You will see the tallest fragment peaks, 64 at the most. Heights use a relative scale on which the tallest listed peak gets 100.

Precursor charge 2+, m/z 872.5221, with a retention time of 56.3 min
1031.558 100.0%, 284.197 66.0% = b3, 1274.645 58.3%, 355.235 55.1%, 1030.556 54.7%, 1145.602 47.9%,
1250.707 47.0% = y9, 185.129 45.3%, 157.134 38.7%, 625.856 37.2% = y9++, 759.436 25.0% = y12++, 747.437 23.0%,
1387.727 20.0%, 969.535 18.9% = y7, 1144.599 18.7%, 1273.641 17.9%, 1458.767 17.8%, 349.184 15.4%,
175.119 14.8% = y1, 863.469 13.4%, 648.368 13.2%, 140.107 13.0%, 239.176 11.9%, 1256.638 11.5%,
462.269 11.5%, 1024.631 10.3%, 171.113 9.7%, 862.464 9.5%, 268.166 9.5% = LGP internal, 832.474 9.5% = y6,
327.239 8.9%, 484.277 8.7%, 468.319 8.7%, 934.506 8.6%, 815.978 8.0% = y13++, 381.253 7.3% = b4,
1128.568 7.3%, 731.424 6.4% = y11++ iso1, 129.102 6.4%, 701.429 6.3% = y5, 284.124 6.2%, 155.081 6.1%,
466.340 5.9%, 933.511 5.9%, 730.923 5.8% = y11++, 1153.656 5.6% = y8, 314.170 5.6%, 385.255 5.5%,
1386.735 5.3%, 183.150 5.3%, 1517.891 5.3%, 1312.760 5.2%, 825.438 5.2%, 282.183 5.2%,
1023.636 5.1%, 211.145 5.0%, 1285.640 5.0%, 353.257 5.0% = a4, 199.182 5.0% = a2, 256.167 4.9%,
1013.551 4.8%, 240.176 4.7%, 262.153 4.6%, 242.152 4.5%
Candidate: ILGPLPK[Propionyl]HMIQK[Propionyl]TR (0.90)
Modifications: propionylation on K7 and propionylation on K12
Formula: C80H138N22O19S
Explained intensity: 26%
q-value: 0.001
From protein: Dual specificity protein kinase CLK1 (CLK1, P49759)
Location: 394-407
Precursor neutral mass: 1743.030 Da
Order not fixed by the main ion series: I10-T13

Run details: Sample origin: Homo sapiens. The sample: strain: U2OS; material: cells (histone gel bands from total extract). For digestion, trypsin was used. Instrument: Q Exactive HF (fragmentation by HCD).